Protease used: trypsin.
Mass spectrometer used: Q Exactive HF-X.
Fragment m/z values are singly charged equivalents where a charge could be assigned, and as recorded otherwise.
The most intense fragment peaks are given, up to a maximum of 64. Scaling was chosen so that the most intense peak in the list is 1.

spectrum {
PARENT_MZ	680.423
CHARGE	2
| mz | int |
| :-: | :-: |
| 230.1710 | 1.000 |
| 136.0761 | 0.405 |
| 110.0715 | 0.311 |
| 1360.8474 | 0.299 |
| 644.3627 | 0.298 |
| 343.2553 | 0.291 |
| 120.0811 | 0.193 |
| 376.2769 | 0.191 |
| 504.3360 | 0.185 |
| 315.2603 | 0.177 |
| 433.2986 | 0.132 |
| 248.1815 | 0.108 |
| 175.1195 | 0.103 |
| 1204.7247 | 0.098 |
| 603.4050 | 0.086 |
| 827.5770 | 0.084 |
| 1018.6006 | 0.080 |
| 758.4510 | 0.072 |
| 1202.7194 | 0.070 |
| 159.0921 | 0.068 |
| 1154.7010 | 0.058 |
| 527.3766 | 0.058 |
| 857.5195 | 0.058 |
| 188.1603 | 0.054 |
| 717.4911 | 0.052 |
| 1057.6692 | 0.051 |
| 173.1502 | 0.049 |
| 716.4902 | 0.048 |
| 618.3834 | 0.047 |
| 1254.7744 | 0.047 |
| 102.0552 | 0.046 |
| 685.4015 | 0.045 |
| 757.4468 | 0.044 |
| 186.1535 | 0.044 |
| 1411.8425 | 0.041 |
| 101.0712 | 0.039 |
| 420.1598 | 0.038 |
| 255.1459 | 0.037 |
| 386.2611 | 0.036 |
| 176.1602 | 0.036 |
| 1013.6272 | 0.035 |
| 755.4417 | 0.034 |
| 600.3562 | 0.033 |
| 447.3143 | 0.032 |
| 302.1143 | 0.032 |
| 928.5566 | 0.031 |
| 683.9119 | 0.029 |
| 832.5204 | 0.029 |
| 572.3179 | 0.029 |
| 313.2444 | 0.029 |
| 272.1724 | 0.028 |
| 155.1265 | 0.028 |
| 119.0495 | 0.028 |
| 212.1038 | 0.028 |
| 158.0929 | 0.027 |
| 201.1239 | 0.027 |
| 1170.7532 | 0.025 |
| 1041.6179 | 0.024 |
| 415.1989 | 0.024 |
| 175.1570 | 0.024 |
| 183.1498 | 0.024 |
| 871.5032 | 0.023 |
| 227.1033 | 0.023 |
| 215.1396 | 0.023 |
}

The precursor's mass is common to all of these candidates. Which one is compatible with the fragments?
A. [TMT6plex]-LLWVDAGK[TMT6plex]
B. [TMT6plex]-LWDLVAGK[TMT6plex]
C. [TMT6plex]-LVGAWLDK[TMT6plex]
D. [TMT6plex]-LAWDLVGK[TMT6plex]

Option B. b and y ions that find a matching peak: 4 for A, 8 for B, 2 for C and 3 for D.

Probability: 99%
Fragment matches: y1 at 376.28, y2 at 433.30, y3 at 504.34, y4 at 603.41, y5 at 716.49, b1 at 343.26, b3 at 644.36, b4 at 757.45, a1 at 315.26, int WDL at 415.20, imm W at 159.09, whole tag at 230.17